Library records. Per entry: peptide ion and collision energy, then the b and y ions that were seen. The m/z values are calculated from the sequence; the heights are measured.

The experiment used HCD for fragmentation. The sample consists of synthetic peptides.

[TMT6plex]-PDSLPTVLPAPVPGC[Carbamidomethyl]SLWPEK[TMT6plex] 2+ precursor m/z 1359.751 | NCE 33
376.276 20 y1
442.250 39 b2
505.318 1 y2
529.282 26 b3
602.371 100 y3
642.366 74 b4
739.419 3 b5
788.450 22 y4
833.945 3 y13 2+
840.466 14 b6
890.487 1 y14 2+
901.534 4 y5
939.535 42 b7
988.567 4 y6
1052.619 60 b8
1148.597 1 y7
1149.672 2 b9
1220.709 9 b10
1302.671 24 y9
1416.830 8 b12
1498.793 6 y11
1666.882 11 y13
1779.967 2 y14

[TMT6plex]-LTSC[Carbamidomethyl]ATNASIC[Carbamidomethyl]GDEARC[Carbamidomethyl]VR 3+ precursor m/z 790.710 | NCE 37
175.119 16 y1
274.187 2 y2
331.182 12 y5 2+
343.254 9 b1
395.703 26 y6 2+
434.218 4 y3
444.302 4 b2
453.217 1 y7 2+
531.334 4 b3
561.743 3 y9 2+
661.356 3 y5
661.801 2 y11 2+
691.365 8 b4
697.319 2 y12 2+
754.341 4 y13 2+
762.402 10 b5
790.399 100 y6
804.865 3 y14 2+
840.383 4 y15 2+
863.449 7 b6
920.398 4 y16 2+
963.914 4 y17 2+
968.956 3 b16 2+
977.492 5 b7
1014.438 13 y18 2+
1048.529 4 b8
1098.506 6 b18 2+
1135.562 3 b9

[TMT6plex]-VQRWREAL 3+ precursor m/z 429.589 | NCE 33
132.102 100 y1
203.139 24 y2
307.203 69 b3 2+
329.239 55 b1
400.242 24 b4 2+
415.735 7 y6 2+
457.297 50 b2
479.764 19 y7 2+
488.283 24 y4
674.362 62 y5

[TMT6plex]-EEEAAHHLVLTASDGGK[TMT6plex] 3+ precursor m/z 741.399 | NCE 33
359.213 2 b1
376.276 8 y1
433.297 5 y2
448.719 19 b6 2+
488.255 2 b2
490.319 33 y3
517.249 100 b7 2+
573.791 93 b8 2+
605.346 14 y4
617.298 3 b3
623.325 82 b9 2+
663.883 10 y11 2+
679.867 31 b10 2+
688.335 5 b4
692.378 34 y5
730.391 7 b11 2+
759.372 24 b5
763.415 31 y6
765.909 5 b12 2+
809.425 3 b13 2+
864.462 40 y7
866.939 9 b14 2+
895.450 2 b15 2+
896.431 44 b6
977.547 35 y8
1076.615 28 y9
1189.699 10 y10

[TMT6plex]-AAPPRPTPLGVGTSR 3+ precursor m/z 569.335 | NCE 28
175.119 21 y1
262.151 2 y2
301.207 10 b1
361.729 100 b5 2+
372.244 26 b2
393.727 12 y8 2+
420.220 2 y4
460.779 10 b7 2+
469.297 4 b3
492.777 5 y10 2+
565.848 10 b9 2+
566.350 3 b4
576.310 6 y6
594.359 8 b10 2+
643.893 10 b11 2+
667.881 11 y13 2+
672.404 9 b12 2+
689.394 2 y7
703.399 8 y14 2+
722.927 8 b13 2+
766.443 12 b14 2+
786.447 11 y8
984.547 19 y10

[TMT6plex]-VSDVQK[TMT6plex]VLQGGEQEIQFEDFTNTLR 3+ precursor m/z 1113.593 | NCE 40
175.119 41 y1
288.203 11 y2
329.239 33 b1
389.251 8 y3
416.271 13 b2
503.294 8 y4
531.298 100 b3
558.345 64 b6 2+
604.341 12 y5
607.879 52 b7 2+
630.366 25 b4
664.421 30 b8 2+
728.450 32 b9 2+
751.410 98 y6
756.961 13 b10 2+
758.425 24 b5
785.472 11 b11 2+
849.993 25 b12 2+
866.437 23 y7
914.022 23 b13 2+
978.544 35 b14 2+
995.479 17 y8
1035.086 10 b15 2+
1099.115 5 b16 2+
1115.682 13 b6
1142.548 25 y9
1214.751 11 b7
1270.606 23 y10
1327.835 7 b8
1383.690 20 y11
1404.740 3 y22 2+
1512.733 5 y12
1582.829 3 b24 2+
1640.792 4 y13
1883.877 5 y16

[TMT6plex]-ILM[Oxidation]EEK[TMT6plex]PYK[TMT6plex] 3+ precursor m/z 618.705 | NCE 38
318.700 5 y3 2+
343.254 100 b1
376.276 39 y1
456.338 34 b2
497.328 53 y4 2+
561.850 30 y5 2+
603.374 3 b3
609.862 12 b6 2+
626.371 15 y6 2+
636.392 70 y3
699.889 3 y7 2+
732.416 3 b4
739.920 3 b8 2+
756.431 6 y8 2+
861.459 3 b5
993.650 2 y4
1122.692 1 y5

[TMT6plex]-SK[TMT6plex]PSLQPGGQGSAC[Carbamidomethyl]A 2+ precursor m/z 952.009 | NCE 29
250.086 16 y2
317.202 3 b1
321.123 4 y3
465.176 4 y5
593.235 3 y6
598.874 2 b7 2+
627.385 5 b8 2+
650.256 5 y7
655.895 6 b9 2+
674.460 26 b2
707.278 3 y8
719.925 33 b10 2+
748.435 16 b11 2+
791.951 41 b12 2+
804.331 84 y9
827.470 37 b13 2+
858.545 5 b4
907.485 28 b14 2+
932.389 4 y10
971.629 18 b5
1099.688 100 b6
1229.558 6 y13
1253.762 5 b8
1310.783 4 b9
1438.842 4 b10
1495.863 1 b11

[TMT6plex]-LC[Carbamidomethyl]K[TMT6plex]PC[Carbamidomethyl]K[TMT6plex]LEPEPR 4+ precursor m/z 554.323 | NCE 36
175.119 15 y1
272.172 100 y2
343.254 4 b1
430.775 7 b3 2+
492.300 4 b6 3+
498.267 16 y4
503.285 2 b2
529.994 5 b7 3+
559.317 1 b5 2+
571.336 1 y10 3+
573.008 35 b8 3+
605.359 6 b9 3+
624.679 3 y11 3+
627.310 1 y5
629.345 2 y8 2+
648.374 99 b10 3+
677.871 6 y9 2+
680.724 5 b11 3+
740.394 2 y6
859.009 3 b8 2+

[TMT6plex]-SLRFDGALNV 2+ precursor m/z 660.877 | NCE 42
118.086 6 y1
232.129 15 y2
317.202 15 b1
424.745 100 b5 2+
430.286 15 b2
453.256 31 b6 2+
488.774 35 b7 2+
545.316 23 b8 2+
586.387 5 b3
602.338 30 b9 2+
733.456 3 b4
848.483 14 b5
905.504 8 b6
976.541 18 b7
1004.552 4 y9
1089.625 6 b8
1203.668 3 b9